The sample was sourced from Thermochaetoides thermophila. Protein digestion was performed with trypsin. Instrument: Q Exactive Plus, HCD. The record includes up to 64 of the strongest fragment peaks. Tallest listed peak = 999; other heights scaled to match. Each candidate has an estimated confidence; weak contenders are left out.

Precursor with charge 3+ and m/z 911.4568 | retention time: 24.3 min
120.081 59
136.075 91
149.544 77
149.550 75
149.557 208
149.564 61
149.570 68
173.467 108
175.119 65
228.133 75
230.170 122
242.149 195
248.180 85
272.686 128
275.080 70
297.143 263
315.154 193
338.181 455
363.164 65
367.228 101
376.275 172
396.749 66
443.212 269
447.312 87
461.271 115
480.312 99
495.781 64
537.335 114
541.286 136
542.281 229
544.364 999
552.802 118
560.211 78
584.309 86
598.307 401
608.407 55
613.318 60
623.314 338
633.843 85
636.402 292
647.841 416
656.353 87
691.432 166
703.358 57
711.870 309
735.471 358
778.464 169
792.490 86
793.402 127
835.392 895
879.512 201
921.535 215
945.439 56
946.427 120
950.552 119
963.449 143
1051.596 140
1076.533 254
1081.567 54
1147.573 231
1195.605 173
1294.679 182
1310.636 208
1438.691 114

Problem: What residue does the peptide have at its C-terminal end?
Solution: The residue is arginine (R).

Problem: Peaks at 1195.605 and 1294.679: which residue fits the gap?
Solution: The interval measures 99.074 and matches valine (V), residue mass 99.068.

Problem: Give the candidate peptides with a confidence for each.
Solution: (tmt)-HLGVVGEC(cam)NVQYALQPDGLDYR
Confidence: 99%

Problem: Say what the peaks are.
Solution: 136.075 imm(Y), 175.119 y1+, 228.133 internal VQ, 230.170 tag ion, 242.149 internal LQ, 275.080 internal C(cam)N, 338.181 y2+, 363.164 internal QYA, 367.228 b1+, 396.749 b6++, 461.271 b7++, 480.312 b2+, 537.335 b3+, 541.286 b8++, 598.307 b9++, 608.407 a4+, 623.314 y5+, 636.402 b4+, 647.841 b10++, 703.358 b11-NH3++, 711.870 b11++, 735.471 b5+, 792.490 b6+, 793.402 b12++, 835.392 y7+, 921.535 b7+, 945.439 y8-H2O+, 946.427 y8-NH3+, 963.449 y8+, 1076.533 y9+, 1081.567 b8+, 1147.573 y10+, 1195.605 b9+, 1294.679 b10+, 1310.636 y11+, 1438.691 y12+

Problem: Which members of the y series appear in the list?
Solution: y1, y2, y5, y7, y8, y9, y10, y11 and y12.

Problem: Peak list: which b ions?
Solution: b1, b2, b3, b4, b5, b6, b7, b8, b9, b10, b11 and b12.

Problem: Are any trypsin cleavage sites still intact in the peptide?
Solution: Missed sites: 0.

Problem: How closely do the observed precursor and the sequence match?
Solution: The calculated value is m/z 911.4603, and the resulting error is -3.8 ppm.